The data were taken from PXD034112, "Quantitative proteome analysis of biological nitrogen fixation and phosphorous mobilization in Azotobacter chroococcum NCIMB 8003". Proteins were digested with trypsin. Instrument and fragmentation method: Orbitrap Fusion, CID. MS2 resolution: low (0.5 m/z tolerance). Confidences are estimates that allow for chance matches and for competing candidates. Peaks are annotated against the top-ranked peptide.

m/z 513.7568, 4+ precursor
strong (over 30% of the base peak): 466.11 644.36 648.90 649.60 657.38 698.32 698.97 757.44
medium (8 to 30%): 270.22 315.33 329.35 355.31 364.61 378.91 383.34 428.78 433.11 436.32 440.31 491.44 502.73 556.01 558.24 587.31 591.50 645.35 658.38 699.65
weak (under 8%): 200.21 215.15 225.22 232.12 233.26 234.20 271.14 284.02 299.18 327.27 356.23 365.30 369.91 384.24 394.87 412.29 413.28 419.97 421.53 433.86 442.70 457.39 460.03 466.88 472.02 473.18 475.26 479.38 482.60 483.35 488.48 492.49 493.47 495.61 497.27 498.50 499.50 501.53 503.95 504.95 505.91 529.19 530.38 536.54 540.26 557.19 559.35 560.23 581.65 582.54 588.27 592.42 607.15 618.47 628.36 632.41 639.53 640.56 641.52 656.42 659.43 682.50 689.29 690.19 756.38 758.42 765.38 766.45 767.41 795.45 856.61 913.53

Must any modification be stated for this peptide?
None to report.

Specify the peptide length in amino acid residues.
The peptide has 19 residues.

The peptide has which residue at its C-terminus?
Residue: lysine (K).

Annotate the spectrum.
y8++ 491.44, y9++ +E 556.01, y10++ +A 591.50, y11++ +D 648.90, y11+++ 433.11, y12++ +V 698.32, y12+++ 466.11, b6 558.24, b7 +V 657.38, b7++ 329.35, b8 +V 756.38, b8++ 378.91, b9++ +D 436.32, b7 13C 658.38

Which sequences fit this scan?
AKAGDDVVDAEFEEVKDSK
Confidence: high
Could also be: none found